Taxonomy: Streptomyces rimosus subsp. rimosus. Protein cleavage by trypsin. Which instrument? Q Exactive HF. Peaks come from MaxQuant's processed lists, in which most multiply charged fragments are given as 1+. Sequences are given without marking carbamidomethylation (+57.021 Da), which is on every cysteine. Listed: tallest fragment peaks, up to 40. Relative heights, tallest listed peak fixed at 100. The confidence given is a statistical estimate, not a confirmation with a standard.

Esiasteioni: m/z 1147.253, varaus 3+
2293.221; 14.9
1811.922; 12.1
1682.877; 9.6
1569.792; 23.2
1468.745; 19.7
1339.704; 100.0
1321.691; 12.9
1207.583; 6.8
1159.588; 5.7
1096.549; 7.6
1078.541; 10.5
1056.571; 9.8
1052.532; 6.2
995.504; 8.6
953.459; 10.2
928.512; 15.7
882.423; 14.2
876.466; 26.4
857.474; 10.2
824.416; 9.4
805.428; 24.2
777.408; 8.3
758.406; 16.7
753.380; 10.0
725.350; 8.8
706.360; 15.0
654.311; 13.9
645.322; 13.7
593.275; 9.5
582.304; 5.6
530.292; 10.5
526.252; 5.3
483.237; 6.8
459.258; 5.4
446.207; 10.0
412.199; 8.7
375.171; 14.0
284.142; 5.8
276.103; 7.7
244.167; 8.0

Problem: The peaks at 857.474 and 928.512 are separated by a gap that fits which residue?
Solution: The spacing of 71.038 matches alanine (A), whose residue mass is 71.037.

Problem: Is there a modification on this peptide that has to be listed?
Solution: Yes, the following: oxidation on M1.

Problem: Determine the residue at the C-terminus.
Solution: Residue: lysine (K).

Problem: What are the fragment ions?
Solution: y2 +PK = 244.167 | y5 +GGT = 459.258 | y6 +A = 530.292 | y7 +D = 645.322 | y8 +I = 758.406 | y9 +V = 857.474 | y10 +A = 928.512 | y11 +Q = 1056.571 | y13 +PW = 1339.704 | y14 +E = 1468.745 | y15 +T = 1569.792 | y16 +L = 1682.877 | y17 +E = 1811.922 | b2 +M[Oxidation]Q = 276.103 | b3 +V = 375.171 | b4 +A = 446.207 | b5 +F = 593.275 | b6 +L = 706.360 | b7 +V = 805.428 | b8 +A = 876.466 | b11 +PEG = 1159.588 | y13-H2O = 1321.691 | internal PW = 284.142 | internal PWQ = 412.199 | internal PWQA = 483.237 | internal PEGIE = 526.252 | internal PWQAV = 582.304 | internal PEGIEQ = 654.311

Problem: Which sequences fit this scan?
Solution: M[Oxidation]QVAFLVAPEGIEQVELTEPWQAVIDAGGTPK
Probability correct: 99%